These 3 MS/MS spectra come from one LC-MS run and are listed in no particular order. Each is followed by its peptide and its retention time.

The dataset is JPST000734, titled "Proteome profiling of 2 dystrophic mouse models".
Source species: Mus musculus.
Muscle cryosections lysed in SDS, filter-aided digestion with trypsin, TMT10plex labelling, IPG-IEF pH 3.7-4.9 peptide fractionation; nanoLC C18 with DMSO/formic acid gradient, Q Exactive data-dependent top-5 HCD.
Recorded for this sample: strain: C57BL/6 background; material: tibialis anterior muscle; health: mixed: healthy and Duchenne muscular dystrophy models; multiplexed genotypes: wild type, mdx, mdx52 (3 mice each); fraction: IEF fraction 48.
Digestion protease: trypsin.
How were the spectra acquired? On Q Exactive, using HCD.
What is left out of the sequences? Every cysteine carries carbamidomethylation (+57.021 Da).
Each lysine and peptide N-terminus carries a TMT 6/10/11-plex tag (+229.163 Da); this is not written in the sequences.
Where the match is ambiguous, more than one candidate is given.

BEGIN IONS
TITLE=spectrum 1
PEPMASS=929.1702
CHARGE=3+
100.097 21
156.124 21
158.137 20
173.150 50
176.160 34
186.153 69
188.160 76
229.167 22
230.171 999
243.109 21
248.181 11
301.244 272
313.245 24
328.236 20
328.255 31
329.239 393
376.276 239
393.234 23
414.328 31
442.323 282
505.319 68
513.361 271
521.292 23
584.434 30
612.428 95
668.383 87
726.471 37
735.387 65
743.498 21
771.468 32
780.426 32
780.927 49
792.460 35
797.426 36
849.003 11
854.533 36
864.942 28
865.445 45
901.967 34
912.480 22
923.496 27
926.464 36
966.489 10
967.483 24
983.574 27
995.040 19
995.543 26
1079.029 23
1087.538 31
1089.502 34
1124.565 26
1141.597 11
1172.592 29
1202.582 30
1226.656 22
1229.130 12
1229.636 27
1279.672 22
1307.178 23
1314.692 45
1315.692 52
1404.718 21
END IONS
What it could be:
1. VLAVNQENEKLM(+31.99)EEYEK - very likely
Interpreted peaks:
230.171 intact tag
329.239 b1
442.323 b2
301.244 a1
513.361 b3
376.276 y1
612.428 b4
668.383 y3
505.319 y2
780.927 y8(2+) 13C
726.471 b5
854.533 b6
797.426 y4
926.464 y5
792.460 b10(2+)
901.967 y10(2+)
1089.502 y6
780.426 y8(2+)
1087.538 y13(2+)
414.328 a2
1202.582 y7
584.434 a4
1172.592 y15(2+)
983.574 b7
923.496 p-17(3+)
1229.636 y16(2+) 13C
995.543 b13(2+) 13C
1079.029 y13-17(2+)
1226.656 b9
243.109 int(NQ)
995.040 b13(2+)
1229.130 y16(2+)
849.003 b11(2+)
966.489 y11(2+)
Recorded at 43.3 min

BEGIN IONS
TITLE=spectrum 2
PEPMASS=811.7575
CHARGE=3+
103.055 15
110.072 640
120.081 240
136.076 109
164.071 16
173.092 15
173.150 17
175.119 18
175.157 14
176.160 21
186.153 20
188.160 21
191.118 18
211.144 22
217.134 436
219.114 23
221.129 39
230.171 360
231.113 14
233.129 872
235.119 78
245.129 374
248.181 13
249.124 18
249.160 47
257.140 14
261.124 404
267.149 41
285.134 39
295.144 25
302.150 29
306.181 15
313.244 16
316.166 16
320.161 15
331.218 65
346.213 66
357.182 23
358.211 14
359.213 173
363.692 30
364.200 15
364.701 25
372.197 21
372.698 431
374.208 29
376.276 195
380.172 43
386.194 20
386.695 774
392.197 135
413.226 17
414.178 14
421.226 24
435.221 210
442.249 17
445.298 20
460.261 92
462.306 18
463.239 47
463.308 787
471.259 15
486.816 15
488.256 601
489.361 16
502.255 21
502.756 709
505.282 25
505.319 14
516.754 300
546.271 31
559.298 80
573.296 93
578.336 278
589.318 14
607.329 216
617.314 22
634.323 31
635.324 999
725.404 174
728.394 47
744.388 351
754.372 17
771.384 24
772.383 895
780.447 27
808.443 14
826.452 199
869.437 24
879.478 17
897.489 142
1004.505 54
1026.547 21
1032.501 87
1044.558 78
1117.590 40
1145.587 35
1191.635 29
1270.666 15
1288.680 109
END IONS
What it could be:
1. EEFHPYIPFFATFDSK - near certain
Interpreted peaks:
635.324 b3
772.383 b4
233.129 int(PY-28)
463.308 y2
386.695 b4(2+)
110.072 imm(H)
488.256 b2
217.134 int(PF-28)
261.124 int(PY)
245.129 int(PF)
230.171 intact tag
744.388 a4
516.754 b6(2+)
578.336 y3
120.081 imm(F)
607.329 a3
435.221 b5(2+)
826.452 y5
376.276 y1
725.404 y4
359.213 b1
897.489 y6
392.197 int(PFF)
136.076 imm(Y)
1288.680 y9
573.296 b7(2+)
460.261 a2
1032.501 b6
1044.558 y7
235.119 int(HP)
331.218 a1
1004.505 a6
267.149 int(FF-28)
1117.590 a7
221.129 int(TF-28)
285.134 int(FH)
1145.587 b7
1191.635 y8
374.208 int(PYI)
302.150 int(FAT-18)
505.282 int(IPFF)
295.144 int(FF)
869.437 b5
219.114 int(FA)
211.144 int(IP)
617.314 b3-18
1026.547 y7-18
445.298 y2-18
249.124 int(TF)
191.118 int(FA-28)
754.372 b4-18
879.478 y6-18
320.161 int(FAT)
1270.666 y9-18
471.259 int(PYIP)
173.092 int(AT)
808.443 y5-18
257.140 int(FH-28)
231.113 int(TF-18)
414.178 int(EFH)
358.211 int(IPF)
Recorded at 57.5 min

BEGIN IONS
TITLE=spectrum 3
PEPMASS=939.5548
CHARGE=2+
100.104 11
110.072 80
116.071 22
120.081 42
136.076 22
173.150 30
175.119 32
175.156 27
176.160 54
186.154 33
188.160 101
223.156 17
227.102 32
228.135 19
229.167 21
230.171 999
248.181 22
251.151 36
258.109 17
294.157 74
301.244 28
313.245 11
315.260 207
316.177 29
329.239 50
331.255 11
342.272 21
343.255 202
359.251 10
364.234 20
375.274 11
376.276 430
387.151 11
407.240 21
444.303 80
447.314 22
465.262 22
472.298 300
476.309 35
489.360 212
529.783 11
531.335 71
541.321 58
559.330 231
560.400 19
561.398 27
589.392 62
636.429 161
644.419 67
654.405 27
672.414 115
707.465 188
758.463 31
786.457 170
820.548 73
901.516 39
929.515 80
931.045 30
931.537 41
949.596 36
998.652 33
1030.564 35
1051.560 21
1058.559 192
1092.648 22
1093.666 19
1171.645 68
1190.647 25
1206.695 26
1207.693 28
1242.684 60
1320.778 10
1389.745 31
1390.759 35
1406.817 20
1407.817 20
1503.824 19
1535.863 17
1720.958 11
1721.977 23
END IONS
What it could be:
1. IESLNE(+14.02)EIAFLK - very likely
Interpreted peaks:
230.171 intact tag
376.276 y1
472.298 b2
559.330 b3
489.360 y2
315.260 a1
343.255 b1
1058.559 b7
707.465 y4
786.457 b5
636.429 y3
672.414 b4
444.303 a2
929.515 b6
820.548 y5
531.335 a3
1171.645 b8
644.419 a4
1242.684 b9
541.321 b3-18
120.081 imm(F)
901.516 a6
949.596 y6
1390.759 b10 13C
1030.564 a7
758.463 a5
1389.745 b10
931.045 p-17(2+)
1207.693 y8 13C
654.405 b4-18
1206.695 y8
1092.648 y7
1407.817 y10 13C
1406.817 y10
228.135 int(LN)
258.109 int(NE(+14.02))
1535.863 y11
387.151 int(NE(+14.02)E)
359.251 y1-17
Recorded at 58.2 min